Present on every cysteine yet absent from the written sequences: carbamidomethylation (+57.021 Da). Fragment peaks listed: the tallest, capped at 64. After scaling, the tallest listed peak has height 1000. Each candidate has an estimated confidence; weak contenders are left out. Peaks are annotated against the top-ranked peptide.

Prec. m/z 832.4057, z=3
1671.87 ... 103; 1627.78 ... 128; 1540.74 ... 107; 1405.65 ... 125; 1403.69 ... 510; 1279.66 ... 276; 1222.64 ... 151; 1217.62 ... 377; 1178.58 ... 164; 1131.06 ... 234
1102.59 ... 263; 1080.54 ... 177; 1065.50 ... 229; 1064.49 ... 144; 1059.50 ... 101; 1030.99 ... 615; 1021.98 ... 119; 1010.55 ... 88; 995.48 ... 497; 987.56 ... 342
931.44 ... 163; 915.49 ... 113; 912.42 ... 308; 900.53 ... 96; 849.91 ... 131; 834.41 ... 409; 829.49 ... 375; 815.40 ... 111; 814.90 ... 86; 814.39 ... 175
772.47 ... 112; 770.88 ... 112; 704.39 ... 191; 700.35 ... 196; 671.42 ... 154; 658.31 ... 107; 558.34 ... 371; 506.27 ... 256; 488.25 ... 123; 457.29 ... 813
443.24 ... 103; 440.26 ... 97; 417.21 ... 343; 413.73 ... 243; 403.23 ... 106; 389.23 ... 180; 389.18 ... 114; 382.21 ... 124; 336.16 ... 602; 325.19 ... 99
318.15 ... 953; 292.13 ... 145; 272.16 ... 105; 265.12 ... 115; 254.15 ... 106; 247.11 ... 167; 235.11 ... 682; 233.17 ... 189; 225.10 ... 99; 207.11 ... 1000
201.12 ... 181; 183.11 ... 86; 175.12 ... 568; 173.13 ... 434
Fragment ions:
175.12,y1 +R
457.29,y4 +PGK
558.34,y5 +T
671.42,y6 +L
772.47,y7 +T
829.49,y8 +G
900.53,y9 +A
987.56,y10 +S
1102.59,y11 +D
1217.62,y12 +D
1403.69,y13 +W
1540.74,y14 +H
770.88,y14^2
1627.78,y15 +S
849.91,y16^2 +A
931.44,y17^2 +Y
995.48,y19^2 +GA
1030.99,y20^2 +A
1080.54,y21^2 +V
1131.06,y22^2 +T
235.11,b2 +AY
336.16,b3 +T
440.26,y4-NH3
1021.98,y20-H2O^2
318.15,b3-H2O
417.21,b4-H2O
488.25,b5-H2O
207.11,a2
173.13,int(TV-CO)
183.11,int(TV-H2O)
201.12,int(TV)
225.10,int(SH)
247.11,int(YT-H2O)
254.15,int(TVA-H2O)
265.12,int(YT)
272.16,int(TVA)
292.13,int(GAY)
Match: AYTVAGAYASHWDDSAGTLTPGKR, probability 99%
Mods: none; Bond coverage: 19 of 23; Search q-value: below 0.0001; Measured neutral mass: 2494.195 Da; Order not shown by the fragments: A1-Y2, G6-A7, P21-K23

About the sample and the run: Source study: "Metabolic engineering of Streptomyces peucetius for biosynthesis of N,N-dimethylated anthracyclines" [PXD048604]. Origin (species): Streptomyces peucetius subsp. caesius. Protein cleavage by trypsin. Setup: Q Exactive HF, HCD.